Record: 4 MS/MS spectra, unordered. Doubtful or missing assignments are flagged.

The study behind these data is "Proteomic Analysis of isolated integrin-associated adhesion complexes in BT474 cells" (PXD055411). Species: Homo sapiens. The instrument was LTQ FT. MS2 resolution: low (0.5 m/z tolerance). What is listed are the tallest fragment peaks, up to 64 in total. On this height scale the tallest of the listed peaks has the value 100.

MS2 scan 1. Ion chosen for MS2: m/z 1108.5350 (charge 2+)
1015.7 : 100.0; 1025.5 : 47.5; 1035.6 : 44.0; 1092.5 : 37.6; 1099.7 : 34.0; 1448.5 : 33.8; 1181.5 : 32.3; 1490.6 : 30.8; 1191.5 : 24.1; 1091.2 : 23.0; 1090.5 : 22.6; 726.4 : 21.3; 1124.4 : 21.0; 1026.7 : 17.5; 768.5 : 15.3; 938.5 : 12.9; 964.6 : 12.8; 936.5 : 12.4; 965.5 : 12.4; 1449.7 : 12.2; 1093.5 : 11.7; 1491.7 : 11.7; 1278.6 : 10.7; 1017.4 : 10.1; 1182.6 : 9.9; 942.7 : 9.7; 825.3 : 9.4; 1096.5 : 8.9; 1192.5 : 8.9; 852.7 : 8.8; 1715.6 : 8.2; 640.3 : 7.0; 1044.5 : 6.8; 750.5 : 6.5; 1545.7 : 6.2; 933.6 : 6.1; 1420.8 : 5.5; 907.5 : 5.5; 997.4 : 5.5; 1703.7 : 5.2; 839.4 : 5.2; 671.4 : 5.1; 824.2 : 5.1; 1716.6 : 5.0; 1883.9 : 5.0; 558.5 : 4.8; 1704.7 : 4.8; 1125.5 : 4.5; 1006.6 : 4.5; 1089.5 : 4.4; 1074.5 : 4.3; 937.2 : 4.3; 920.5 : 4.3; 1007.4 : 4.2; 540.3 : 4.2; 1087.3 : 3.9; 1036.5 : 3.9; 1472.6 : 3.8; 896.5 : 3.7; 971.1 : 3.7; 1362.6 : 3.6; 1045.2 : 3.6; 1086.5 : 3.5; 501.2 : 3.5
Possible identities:
1) GETGPAGRP[Oxidation]GEVGPP[Oxidation]GPP[Oxidation]GPAGEK | 0.95
Precursor error: +2.2 ppm | Matched intensity: 85% | Species: Homo sapiens
Fragment ions: 501.2 (y5); 558.5 (y6); 671.4 (y7); 768.5 (y8); 825.3 (y9); 938.5 (y10); 1092.5 (y12); 1191.5 (y13); 1490.6 (y16); 824.2 (y17^2); 1703.7 (y18); 852.7 (y18^2); 936.5 (y20^2); 1015.7 (y22^2); 726.4 (b8); 839.4 (b9); 896.5 (b10); 1025.5 (b11); 1124.4 (b12); 1181.5 (b13); 1278.6 (b14); 1448.5 (b16); 1545.7 (b17); 1715.6 (b19); 1883.9 (b21); 942.7 (b21^2); 971.1 (b22^2); 540.3 (y6-H2O); 750.5 (y8-H2O); 920.5 (y10-H2O); 1017.4 (y11-H2O); 1074.5 (y12-H2O); 1472.6 (y16-H2O); 1006.6 (y22-H2O^2); 997.4 (a11); 1096.5 (a12); 1420.8 (a16); 1035.6 (y11 or b23^2); 1099.7 (parent-H2O^2); 1026.7 (b11+i); 1093.5 (y12+i); 1125.5 (b12+i); 1182.6 (b13+i); 1192.5 (y13+i); 1449.7 (b16+i); 1491.7 (y16+i); 1704.7 (y18+i); 1716.6 (b19+i)

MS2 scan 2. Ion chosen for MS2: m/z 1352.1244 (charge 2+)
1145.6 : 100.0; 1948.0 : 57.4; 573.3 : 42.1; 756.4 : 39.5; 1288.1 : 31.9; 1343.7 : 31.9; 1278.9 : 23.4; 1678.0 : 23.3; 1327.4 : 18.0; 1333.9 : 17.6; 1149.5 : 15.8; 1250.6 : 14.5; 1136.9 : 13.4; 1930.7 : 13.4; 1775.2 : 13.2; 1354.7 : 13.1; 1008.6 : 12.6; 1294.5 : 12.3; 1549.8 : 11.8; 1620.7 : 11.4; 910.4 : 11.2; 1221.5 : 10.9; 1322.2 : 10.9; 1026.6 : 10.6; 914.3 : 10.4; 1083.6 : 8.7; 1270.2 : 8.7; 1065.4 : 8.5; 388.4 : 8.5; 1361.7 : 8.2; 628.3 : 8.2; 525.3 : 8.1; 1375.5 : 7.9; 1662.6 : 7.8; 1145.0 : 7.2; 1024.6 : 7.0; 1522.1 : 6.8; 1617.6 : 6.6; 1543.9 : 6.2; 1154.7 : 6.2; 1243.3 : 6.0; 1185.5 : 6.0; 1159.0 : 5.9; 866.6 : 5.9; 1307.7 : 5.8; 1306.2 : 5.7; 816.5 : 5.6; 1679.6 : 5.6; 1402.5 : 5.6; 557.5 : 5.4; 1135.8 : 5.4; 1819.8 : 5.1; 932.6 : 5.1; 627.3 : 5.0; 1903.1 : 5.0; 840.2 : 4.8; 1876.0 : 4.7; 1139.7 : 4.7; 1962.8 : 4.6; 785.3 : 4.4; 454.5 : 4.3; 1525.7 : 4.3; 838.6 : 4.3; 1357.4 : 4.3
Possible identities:
1) GAP[Oxidation]GDRGEPGPPGP[Oxidation]AGFAGPP[Oxidation]GADGQP[Oxidation]GAK | 0.35
2) GAP[Oxidation]GDRGEPGPP[Oxidation]GPAGFAGPP[Oxidation]GADGQP[Oxidation]GAK | 0.15
3) GAP[Oxidation]GDRGEPGPPGP[Oxidation]AGFAGP[Oxidation]PGADGQP[Oxidation]GAK | 0.15
4) GAP[Oxidation]GDRGEPGP[Oxidation]PGPAGFAGPP[Oxidation]GADGQP[Oxidation]GAK | 0.15
Localization is not certain.
Fragment ions, assuming the first: 388.4 (y4); 573.3 (y6); 816.5 (y9); 1026.6 (y11); 1083.6 (y12); 1154.7 (y13); 1948.0 (y22); 1145.6 (y25^2); 1288.1 (y28^2); 627.3 (b7); 756.4 (b8); 910.4 (b10); 1549.8 (b17); 1620.7 (b18); 1678.0 (b19); 1525.7 (y17-NH3); 1270.2 (b29-H2O^2); 1008.6 (y11-H2O or b23^2)

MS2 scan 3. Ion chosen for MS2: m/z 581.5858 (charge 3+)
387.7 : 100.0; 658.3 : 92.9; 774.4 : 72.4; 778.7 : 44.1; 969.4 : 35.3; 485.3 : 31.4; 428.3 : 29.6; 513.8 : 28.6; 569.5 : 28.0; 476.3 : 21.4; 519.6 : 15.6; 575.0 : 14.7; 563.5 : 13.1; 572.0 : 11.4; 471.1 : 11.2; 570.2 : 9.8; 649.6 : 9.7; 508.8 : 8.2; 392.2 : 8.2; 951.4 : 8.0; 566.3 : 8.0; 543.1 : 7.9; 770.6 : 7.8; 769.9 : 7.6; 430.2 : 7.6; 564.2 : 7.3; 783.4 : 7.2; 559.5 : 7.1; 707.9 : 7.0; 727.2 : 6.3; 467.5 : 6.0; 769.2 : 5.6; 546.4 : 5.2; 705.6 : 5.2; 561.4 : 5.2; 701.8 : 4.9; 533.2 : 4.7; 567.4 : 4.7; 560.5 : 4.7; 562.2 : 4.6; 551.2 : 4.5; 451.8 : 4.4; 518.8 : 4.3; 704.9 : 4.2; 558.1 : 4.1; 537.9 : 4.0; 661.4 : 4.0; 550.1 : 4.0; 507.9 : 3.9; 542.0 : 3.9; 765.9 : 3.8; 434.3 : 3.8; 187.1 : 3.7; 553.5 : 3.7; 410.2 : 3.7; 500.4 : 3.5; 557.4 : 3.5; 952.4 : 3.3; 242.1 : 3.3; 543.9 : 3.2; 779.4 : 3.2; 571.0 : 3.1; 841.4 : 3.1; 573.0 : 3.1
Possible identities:
1) GEPGSP[Oxidation]GENGAP[Oxidation]GQM[Oxidation]GPR | 0.95
Precursor error: +1.7 ppm | Matched intensity: 58% | Species: Homo sapiens
Fragment ions: 476.3 (y4); 661.4 (y6); 774.4 (y7); 387.7 (y7^2); 451.8 (y9^2); 508.8 (y10^2); 658.3 (y13^2); 701.8 (y14^2); 778.7 (y16^2); 187.1 (b2); 428.3 (b5); 841.4 (b9); 969.4 (b11); 485.3 (b11^2); 649.6 (y13-H2O^2); 410.2 (b5-H2O)

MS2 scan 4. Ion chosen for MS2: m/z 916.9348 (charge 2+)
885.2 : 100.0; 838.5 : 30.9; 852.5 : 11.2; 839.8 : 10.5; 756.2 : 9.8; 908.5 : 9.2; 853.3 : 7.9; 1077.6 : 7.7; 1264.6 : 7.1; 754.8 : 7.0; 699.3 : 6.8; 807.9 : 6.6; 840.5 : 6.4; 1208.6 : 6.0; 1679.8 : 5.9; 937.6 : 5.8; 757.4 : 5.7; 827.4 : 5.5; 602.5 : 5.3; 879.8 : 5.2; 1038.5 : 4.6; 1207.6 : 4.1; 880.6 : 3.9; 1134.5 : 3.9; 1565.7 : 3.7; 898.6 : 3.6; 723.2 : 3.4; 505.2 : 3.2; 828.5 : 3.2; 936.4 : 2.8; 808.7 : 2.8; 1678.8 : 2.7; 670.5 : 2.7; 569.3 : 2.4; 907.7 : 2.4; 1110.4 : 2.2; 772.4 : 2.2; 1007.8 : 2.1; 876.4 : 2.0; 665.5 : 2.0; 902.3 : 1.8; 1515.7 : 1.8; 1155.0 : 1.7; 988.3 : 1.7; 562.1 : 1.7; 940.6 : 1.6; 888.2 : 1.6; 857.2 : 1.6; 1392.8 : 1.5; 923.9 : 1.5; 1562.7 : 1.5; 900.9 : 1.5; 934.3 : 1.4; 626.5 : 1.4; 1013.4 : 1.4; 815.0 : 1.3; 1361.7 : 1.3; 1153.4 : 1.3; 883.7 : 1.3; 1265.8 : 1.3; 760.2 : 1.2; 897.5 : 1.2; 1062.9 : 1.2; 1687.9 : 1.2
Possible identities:
1) GPP[Oxidation]GPM[Oxidation]GPP[Oxidation]GLAGPPGESGR | 0.75
2) GPP[Oxidation]GP[Oxidation]MGPP[Oxidation]GLAGPPGESGR | 0.15
Localization is not certain.
Species: Homo sapiens
Fragment ions, assuming the first: 505.2 (y5); 602.5 (y6); 699.3 (y7); 756.2 (y8); 827.4 (y9); 1110.4 (y12); 1207.6 (y13); 1264.6 (y14); 754.8 (y16^2); 1565.7 (y17); 1678.8 (y18); 839.8 (y18^2); 569.3 (b6); 723.2 (b8); 1077.6 (b12); 1134.5 (b13); 757.4 (y8+i); 828.5 (y9+i)